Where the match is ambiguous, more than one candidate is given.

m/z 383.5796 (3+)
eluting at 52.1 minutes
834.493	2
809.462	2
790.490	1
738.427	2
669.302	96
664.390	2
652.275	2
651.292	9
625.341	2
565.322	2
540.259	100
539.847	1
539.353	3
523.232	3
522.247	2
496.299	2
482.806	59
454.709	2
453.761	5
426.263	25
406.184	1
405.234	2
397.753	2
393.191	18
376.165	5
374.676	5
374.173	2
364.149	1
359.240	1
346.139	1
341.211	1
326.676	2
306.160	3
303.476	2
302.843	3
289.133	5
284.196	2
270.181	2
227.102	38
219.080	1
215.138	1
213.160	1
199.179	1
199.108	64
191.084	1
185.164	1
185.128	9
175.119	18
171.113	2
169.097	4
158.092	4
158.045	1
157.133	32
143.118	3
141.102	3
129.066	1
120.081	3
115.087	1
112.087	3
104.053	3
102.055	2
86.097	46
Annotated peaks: 175.119: y1 | 341.211: y6 2+ | 397.753: y7 2+ | 426.263: y8 2+ | 482.806: y9 2+ | 539.353: y10 2+ | 185.128: b2 | 158.092: y1-NH3 | 565.322: y5-NH3 | 664.390: y6-NH3 | 834.493: y8-NH3 | 157.133: a2 | 270.181: internal-GLV | 284.196: internal-ILG | 86.097: imm. L/I | 112.087: imm. R-NH3
Putative peptide: AILGLVRPPGR [0.99]
Chemical formula: C52H93N17O12
Theoretical neutral mass: 1147.7190 Da
Explained intensity: 34%
Backbone bonds with an ion: 6 of 10
Protein match: ABC transporter related protein (Pden_1251, A1B1G2)
Residues: 52-62
Species: Paracoccus denitrificans
Neutral mass: 1147.717 Da
Stretches of unproven order: V6-G10

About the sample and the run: The sample is from Paracoccus denitrificans SD1. Protease used: trypsin. The mass spectrometer used was Orbitrap Exploris 480, with HCD as the fragmentation method.